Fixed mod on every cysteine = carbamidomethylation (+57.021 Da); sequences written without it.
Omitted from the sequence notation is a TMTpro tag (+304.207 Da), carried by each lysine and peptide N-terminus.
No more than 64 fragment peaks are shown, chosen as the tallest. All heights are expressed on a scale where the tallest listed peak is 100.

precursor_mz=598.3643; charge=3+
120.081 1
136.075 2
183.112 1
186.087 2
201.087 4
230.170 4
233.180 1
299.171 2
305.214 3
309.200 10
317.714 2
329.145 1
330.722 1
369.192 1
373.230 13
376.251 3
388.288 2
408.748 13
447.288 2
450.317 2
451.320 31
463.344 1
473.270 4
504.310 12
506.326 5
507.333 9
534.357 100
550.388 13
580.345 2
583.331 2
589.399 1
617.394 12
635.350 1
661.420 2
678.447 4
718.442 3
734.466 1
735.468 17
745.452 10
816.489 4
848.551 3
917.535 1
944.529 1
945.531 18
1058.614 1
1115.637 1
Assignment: AAGLQAEIGQVK
Conf.: confident, 99%
Close rivals: none in contention
Modifications: only the fixed ones
Molecular formula: C67[13C]14H139N17[15N]4O23
Theoretical neutral mass: 1792.0704 Da
Precursor mass error: +0.4 ppm
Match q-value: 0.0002
Species: Homo sapiens
Order taken from the database: none
Fragment ions:
* 451.320 = y(1)
* 945.531 = b(7)
* 735.468 = y(4)
* 550.388 = y(2)
* 504.310 = b(3)
* 617.394 = b(4)
* 745.452 = b(5)
* 816.489 = b(6)
* 678.447 = y(3)
* 201.087 = int(AE)
* 718.442 = y(4)-17
* 848.551 = y(5)
* 305.214 = cleaved tag
* 376.251 = b(1)
* 186.087 = int(GQ)
* 661.420 = y(3)-17
* 299.171 = int(GLQ)
* 447.288 = b(2)
* 1058.614 = b(8)
* 1115.637 = b(9)
* 589.399 = a(4)
* 329.145 = int(QAE)
* 917.535 = a(7)

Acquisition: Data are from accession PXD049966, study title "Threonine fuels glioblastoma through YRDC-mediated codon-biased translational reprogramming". The material is from Homo sapiens. The sample: strain: GSC456; material: glioblastoma stem cells; health: glioblastoma; fraction: 04. Cleaved with trypsin. The fragmentation method was HCD, and the measurements were made on Orbitrap Fusion Lumos.